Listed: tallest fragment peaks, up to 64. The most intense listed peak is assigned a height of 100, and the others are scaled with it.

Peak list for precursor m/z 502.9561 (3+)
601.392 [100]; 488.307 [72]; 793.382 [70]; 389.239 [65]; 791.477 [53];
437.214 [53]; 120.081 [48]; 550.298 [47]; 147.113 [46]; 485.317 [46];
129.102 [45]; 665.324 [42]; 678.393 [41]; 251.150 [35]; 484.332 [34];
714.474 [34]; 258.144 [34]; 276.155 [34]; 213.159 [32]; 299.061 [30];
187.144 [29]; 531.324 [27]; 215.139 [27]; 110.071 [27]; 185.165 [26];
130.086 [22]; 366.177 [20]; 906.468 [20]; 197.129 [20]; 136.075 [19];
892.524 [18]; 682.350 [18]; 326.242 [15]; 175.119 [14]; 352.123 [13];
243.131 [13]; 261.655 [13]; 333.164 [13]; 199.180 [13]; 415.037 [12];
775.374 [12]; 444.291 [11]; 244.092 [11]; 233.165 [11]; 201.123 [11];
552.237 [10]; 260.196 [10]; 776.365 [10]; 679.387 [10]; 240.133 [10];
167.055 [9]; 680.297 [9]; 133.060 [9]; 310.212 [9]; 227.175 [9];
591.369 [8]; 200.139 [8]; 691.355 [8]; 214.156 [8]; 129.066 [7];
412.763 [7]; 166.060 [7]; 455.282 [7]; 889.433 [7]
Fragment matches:
| m/z | ion |
|---|---|
| 147.113 | y1 +K |
| 276.155 | y2 +E |
| 389.239 | y3 +L |
| 488.307 | y4 +V |
| 601.392 | y5 +L |
| 714.474 | y6 +L |
| 251.150 | b2 +LH |
| 366.177 | b3 +D |
| 437.214 | b4 +A |
| 550.298 | b5 +L |
| 665.324 | b6 +D |
| 333.164 | b6^2 |
| 793.382 | b7 +Q |
| 906.468 | b8 +L |
| 129.102 | y1-18 |
| 130.086 | y1-17 |
| 258.144 | y2-18 |
| 412.763 | y7-18^2 |
| 775.374 | b7-18 |
| 889.433 | b8-17 |
| 185.165 | int LV-28 |
| 199.180 | int LL-28 |
| 213.159 | int LV |
| 227.175 | int LL |
| 244.092 | int DQ |
| 326.242 | int LLV |
| 455.282 | int LVLE |
| 110.071 | imm H |
Proposed sequence: LHDALDQLLVLEK 99%
Modified residues: none
Calculated mass: 1505.8453 Da
Precursor error: +0.7 ppm
Explained intensity: 59%
Bond coverage: 11 of 12
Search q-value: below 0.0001
Protein match: PCI domain-containing protein (100115111, A0A7M7G9N7)
Location: 39-51
Measured neutral mass: 1505.846 Da
Likely co-fragmented peptide: ITLFSGLVR/2 at m/z 503.31, with y1 175.119, b2 215.139, y4 444.291, y5 531.324, y6 678.393, y7 791.477, y8 892.524

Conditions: In terms of species, the sample is from Nasonia vitripennis. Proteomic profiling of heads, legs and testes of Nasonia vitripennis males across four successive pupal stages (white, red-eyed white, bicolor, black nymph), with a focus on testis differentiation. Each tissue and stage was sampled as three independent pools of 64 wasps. The enzyme used for digestion was trypsin. The instrument in this experiment was Q Exactive HF.